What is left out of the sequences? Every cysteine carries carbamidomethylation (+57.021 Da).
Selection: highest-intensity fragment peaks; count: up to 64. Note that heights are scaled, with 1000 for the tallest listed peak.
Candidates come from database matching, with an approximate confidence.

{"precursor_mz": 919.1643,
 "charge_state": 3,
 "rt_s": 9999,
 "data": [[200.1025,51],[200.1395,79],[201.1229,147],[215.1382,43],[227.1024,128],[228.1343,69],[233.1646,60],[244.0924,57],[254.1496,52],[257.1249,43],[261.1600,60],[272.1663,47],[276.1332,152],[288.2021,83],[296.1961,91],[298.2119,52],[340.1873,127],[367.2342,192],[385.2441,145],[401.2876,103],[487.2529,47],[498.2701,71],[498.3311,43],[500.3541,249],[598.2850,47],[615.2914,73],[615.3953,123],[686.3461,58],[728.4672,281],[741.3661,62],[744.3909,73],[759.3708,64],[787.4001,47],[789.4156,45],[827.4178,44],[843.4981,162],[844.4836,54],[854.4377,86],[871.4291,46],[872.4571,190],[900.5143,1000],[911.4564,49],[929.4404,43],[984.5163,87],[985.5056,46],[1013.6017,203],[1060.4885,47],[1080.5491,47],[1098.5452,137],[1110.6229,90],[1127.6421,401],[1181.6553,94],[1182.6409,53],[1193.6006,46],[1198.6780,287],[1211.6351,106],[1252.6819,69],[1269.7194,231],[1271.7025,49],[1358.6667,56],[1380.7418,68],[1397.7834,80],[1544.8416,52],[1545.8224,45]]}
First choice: IALSLMDQPELFQAANLGDLDVLLR
Probability: 99%
Modifications: none | Chemical formula: C123H203N31O38S | Precursor mass error: +3.1 ppm | Matched intensity: 80% | Cleavages seen: 18 of 24 | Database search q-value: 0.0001 | Stretches of unproven order: I1-L3, M6-D7, P9-E10, L20-D21, L24-R25
Annotation: 288.2021 [y_2], 401.2876 [y_3], 500.3541 [y_4], 728.4672 [y_6], 843.4981 [y_7], 900.5143 [y_8], 1013.6017 [y_9], 1127.6421 [y_10], 1198.6780 [y_11], 1269.7194 [y_12], 1397.7834 [y_13], 1544.8416 [y_14], 298.2119 [b_3], 385.2441 [b_4], 498.3311 [b_5], 744.3909 [b_7], 872.4571 [b_8], 1098.5452 [b_10], 1211.6351 [b_11], 1110.6229 [y_10-NH3], 1181.6553 [y_11-NH3], 1252.6819 [y_12-NH3], 1380.7418 [y_13-NH3], 367.2342 [b_4-H2O], 854.4377 [b_8-H2O], 1080.5491 [b_10-H2O], 200.1025 [internal QA], 200.1395 [internal NL-CO], 201.1229 [internal LS], 227.1024 [internal PE], 228.1343 [internal NL], 233.1646 [internal LF-CO], 244.0924 [internal DQ], 257.1249 [internal AAN], 261.1600 [internal LF], 276.1332 [internal FQ], 340.1873 [internal PEL], 487.2529 [internal PELF], 686.3461 [internal PELFQA]

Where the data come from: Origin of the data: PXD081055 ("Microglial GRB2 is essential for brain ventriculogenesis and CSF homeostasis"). The sample was sourced from Mus musculus. Digested with trypsin. Note that the data were acquired on Q Exactive Plus with HCD fragmentation.